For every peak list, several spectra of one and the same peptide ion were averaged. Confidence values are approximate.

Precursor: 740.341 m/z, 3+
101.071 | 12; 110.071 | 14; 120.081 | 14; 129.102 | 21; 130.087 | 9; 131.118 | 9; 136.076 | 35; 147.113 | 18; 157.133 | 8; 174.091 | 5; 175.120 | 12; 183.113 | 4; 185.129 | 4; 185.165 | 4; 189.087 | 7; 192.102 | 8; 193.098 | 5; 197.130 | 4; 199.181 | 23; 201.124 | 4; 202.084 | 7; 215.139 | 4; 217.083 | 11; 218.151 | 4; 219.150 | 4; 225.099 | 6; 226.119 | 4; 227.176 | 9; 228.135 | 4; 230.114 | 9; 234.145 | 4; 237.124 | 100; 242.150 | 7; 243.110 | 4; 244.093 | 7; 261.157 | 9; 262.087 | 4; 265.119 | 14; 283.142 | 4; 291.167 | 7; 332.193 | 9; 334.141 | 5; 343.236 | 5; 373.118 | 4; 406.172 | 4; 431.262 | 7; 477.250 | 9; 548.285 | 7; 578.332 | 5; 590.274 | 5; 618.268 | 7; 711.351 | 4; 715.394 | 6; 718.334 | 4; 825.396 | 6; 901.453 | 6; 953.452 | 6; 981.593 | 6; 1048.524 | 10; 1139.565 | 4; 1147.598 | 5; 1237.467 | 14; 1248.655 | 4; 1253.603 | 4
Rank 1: TYSETQNM(+15.99)TVFADHFVANK
Certainty: near certain
Theoretical neutral mass: 2218.0001 Da | From protein: Putative outer membrane porin protein NmpC (nmpC, P21420)
Assigned peaks:
101.071 → imm Q
110.071 → imm H
120.081 → imm F
129.102 → y1-H2O
130.087 → y1-NH3
136.076 → imm Y
147.113 → y1
183.113 → internal TV-H2O
189.087 → internal SE-CO
201.124 → internal TV
217.083 → internal SE
230.114 → internal TQ
237.124 → a2
243.110 → internal QN
261.157 → y2
262.087 → internal NM(+15.99)
265.119 → b2
332.193 → y3
334.141 → b3-H2O
431.262 → y4
578.332 → y5
715.394 → y6
901.453 → y8
1048.524 → y9
1147.598 → y10

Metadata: Derived from Escherichia coli. Fragmentation used: HCD.